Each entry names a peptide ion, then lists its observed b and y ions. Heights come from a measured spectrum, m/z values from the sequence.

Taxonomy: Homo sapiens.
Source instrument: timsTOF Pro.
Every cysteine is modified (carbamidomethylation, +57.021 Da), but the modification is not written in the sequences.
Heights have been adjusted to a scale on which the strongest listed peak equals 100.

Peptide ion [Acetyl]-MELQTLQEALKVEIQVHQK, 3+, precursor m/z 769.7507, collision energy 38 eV
[303.101,59%] (b2+)
[412.230,28%] (y3+)
[416.185,29%] (b3+)
[441.246,46%] (y7++)
[611.369,43%] (y10++)
[639.357,25%] (y5+)
[645.291,32%] (b5+)
[711.409,36%] (y12++)
[752.441,33%] (y6+)
[775.438,44%] (y13++)
[831.981,47%] (y14++)
[881.484,17%] (y7+)
[882.504,100%] (y15++)
[946.534,72%] (y16++)
[980.552,52%] (y8+)
[1003.076,42%] (y17++)
[1108.647,22%] (y9+)
[1292.769,23%] (y11+)

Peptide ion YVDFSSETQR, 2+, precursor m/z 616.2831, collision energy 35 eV
[378.166,91%] (b3+)
[404.225,33%] (y3+)
[525.234,79%] (b4+)
[533.268,46%] (y4+)
[620.300,79%] (y5+)
[707.332,77%] (y6+)
[854.400,53%] (y7+)
[969.427,100%] (y8+)
[1068.496,57%] (y9+)

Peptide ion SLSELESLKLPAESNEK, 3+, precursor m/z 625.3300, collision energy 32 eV
[390.198,54%] (y3+)
[608.333,78%] (y11++)
[672.854,61%] (y12++)
[729.396,95%] (y13++)
[774.363,46%] (y7+)
[793.917,62%] (y14++)
[837.433,100%] (y15++)
[887.447,61%] (y8+)
[1100.620,8%] (b10+)
[1128.626,35%] (y10+)

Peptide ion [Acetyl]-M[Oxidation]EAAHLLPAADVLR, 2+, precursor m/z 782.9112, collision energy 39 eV
[319.096,58%] (b2+)
[387.271,95%] (y3+)
[390.133,55%] (b3+)
[573.336,38%] (y5+)
[598.229,90%] (b5+)
[644.373,57%] (y6+)
[711.313,30%] (b6+)
[741.425,100%] (y7+)
[824.397,44%] (b7+)
[854.509,48%] (y8+)
[967.594,22%] (y9+)
[1104.652,44%] (y10+)
[1175.690,30%] (y11+)
[1178.551,56%] (b11+)
[1246.727,18%] (y12+)

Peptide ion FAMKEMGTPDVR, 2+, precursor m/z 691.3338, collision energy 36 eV
[274.187,66%] (y2+)
[350.153,72%] (b3+)
[478.248,45%] (b4+)
[486.267,59%] (y4+)
[587.315,68%] (y5+)
[607.291,100%] (b5+)
[644.336,63%] (y6+)
[738.331,44%] (b6+)
[775.377,58%] (y7+)
[896.400,35%] (b8+)
[904.419,58%] (y8+)
[1032.514,34%] (y9+)
[1108.480,39%] (b10+)
[1163.555,57%] (y10+)

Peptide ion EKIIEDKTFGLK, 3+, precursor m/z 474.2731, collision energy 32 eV
[317.218,62%] (y3+)
[347.218,100%] (y6++)
[371.229,66%] (b3+)
[464.287,51%] (y4+)
[565.334,83%] (y5+)
[693.429,44%] (y6+)
[808.456,73%] (y7+)
[937.499,69%] (y8+)
[1050.583,39%] (y9+)
[1163.667,46%] (y10+)

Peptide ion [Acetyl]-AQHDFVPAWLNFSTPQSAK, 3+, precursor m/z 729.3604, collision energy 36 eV
[305.182,85%] (y3+)
[359.690,8%] (y7++)
[419.198,79%] (b7++)
[530.293,41%] (y5+)
[604.298,87%] (b10++)
[631.341,79%] (y6+)
[641.268,19%] (b5+)
[718.373,34%] (y7+)
[723.872,58%] (y13++)
[740.336,37%] (b6+)
[837.389,78%] (b7+)
[865.441,100%] (y8+)
[908.426,76%] (b8+)
[979.484,57%] (y9+)
[1094.505,46%] (b9+)
[1207.589,21%] (b10+)
[1321.632,8%] (b11+)

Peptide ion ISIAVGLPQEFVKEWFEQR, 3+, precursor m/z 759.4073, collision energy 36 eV
[303.178,100%] (y2+)
[579.289,42%] (y4+)
[811.902,60%] (y12++)
[868.444,92%] (y13++)
[896.954,71%] (y14++)
[946.489,99%] (y15++)
[982.007,93%] (y16++)

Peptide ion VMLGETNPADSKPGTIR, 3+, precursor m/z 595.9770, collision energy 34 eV
[401.222,33%] (b4+)
[446.272,66%] (y4+)
[472.762,54%] (y9++)
[521.288,82%] (y10++)
[543.325,100%] (y5+)
[578.309,92%] (y11++)
[671.420,55%] (y6+)
[721.865,68%] (y14++)
[758.452,23%] (y7+)
[778.407,76%] (y15++)
[843.928,52%] (y16++)
[873.479,34%] (y8+)
[944.516,50%] (y9+)
[1041.569,39%] (y10+)
[1155.612,41%] (y11+)
[1340.651,6%] (b13+)

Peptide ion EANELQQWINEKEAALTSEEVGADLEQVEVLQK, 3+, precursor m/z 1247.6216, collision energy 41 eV
[315.130,44%] (b3+)
[388.255,100%] (y3+)
[444.173,28%] (b4+)
[487.324,48%] (y4+)
[557.257,43%] (b5+)
[616.366,39%] (y5+)
[685.315,49%] (b6+)
[714.391,36%] (y13++)
[715.435,48%] (y6+)
[813.374,58%] (b7+)
[842.402,38%] (b14++)
[843.433,32%] (y15++)
[843.493,64%] (y7+)
[934.463,93%] (b16++)
[937.473,12%] (y17++)
[972.536,42%] (y8+)
[984.987,38%] (b17++)
[994.015,32%] (y18++)
[999.453,24%] (b8+)
[1029.534,40%] (y19++)
[1065.052,54%] (y20++)
[1085.620,5%] (y9+)
[1093.024,62%] (b19++)
[1112.537,43%] (b9+)
[1157.545,44%] (b20++)
[1193.621,56%] (y22++)
[1200.647,5%] (y10+)
[1207.079,57%] (b21++)
[1226.580,24%] (b10+)
[1235.590,92%] (b22++)
[1271.109,35%] (b23++)
[1271.684,56%] (y11+)
[1328.622,56%] (b24++)
[1328.706,72%] (y12+)
[1355.623,10%] (b11+)
[1371.706,23%] (y25++)
[1385.164,11%] (b25++)
[1449.686,41%] (b26++)
[1528.775,33%] (y27++)
[1556.817,12%] (y14+)
[1563.249,41%] (b28++)
[1627.770,26%] (b29++)
[1677.305,23%] (b30++)
[1683.797,28%] (b14+)
[1685.859,6%] (y15+)